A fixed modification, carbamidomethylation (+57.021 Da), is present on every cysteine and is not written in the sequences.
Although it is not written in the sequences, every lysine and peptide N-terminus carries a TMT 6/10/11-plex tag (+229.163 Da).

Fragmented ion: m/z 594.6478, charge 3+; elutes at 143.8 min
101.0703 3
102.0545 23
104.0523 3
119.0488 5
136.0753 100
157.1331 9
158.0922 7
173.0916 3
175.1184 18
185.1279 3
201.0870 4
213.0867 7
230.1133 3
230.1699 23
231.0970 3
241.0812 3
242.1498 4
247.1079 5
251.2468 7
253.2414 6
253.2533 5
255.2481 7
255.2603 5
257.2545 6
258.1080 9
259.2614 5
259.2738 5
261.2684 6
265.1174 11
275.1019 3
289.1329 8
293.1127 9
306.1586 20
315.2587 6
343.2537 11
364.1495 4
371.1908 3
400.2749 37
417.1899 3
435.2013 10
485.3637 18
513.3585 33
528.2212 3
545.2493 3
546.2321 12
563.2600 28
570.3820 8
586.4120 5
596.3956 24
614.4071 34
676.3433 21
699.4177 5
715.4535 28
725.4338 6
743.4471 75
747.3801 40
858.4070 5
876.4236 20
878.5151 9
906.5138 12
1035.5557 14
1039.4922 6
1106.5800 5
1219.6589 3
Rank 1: LGLTEYEAIQEMR (99%)
Monoisotopic mass: 1780.9232 Da
Mass error: -0.9 ppm
Matched intensity: 89%
Bond coverage: 12 of 12
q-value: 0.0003
Taxon: Mytilus galloprovincialis
Precursor neutral mass: 1780.922 Da
Order not fixed by the main ion series: none
Explained peaks:
Imm-Q	101.0703
Imm-E	102.0545
Imm-M	104.0523
Imm-Y	136.0753
internal AI-CO	157.1331
y1-NH3	158.0922
internal EA-CO	173.0916
y1	175.1184
internal AI	185.1279
internal EA	201.0870
internal TE-H2O	213.0867
internal QE-CO	230.1133
tag ion	230.1699
internal TE	231.0970
internal IQ	242.1498
internal QE	258.1080
internal EY-CO	265.1174
internal EY-H2O	275.1019
y2-NH3	289.1329
internal EY	293.1127
y2	306.1586
a1	315.2587
b1	343.2537
internal YEA	364.1495
internal IQE	371.1908
b2	400.2749
y3-H2O	417.1899
y3	435.2013
a3	485.3637
b3	513.3585
y4-H2O	545.2493
y4-NH3	546.2321
y4	563.2600
a4	586.4120
b4-H2O	596.3956
b4	614.4071
y5	676.3433
a5	715.4535
b5-H2O	725.4338
b5	743.4471
y6	747.3801
y7-H2O	858.4070
y7	876.4236
a6	878.5151
b6	906.5138
b7	1035.5557
y8	1039.4922

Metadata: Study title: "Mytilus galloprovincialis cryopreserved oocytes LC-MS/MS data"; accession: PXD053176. The sample was prepared from Mytilus galloprovincialis. The sample: material: oocytes; multiplexed conditions: seawater control, DMSO 1.5 M, ethylene glycol 1.5 M, each cryoprotectant with flash freezing or monitored slow freezing; fraction: 3. Protease used: trypsin. Spectrometer: LTQ Orbitrap Elite.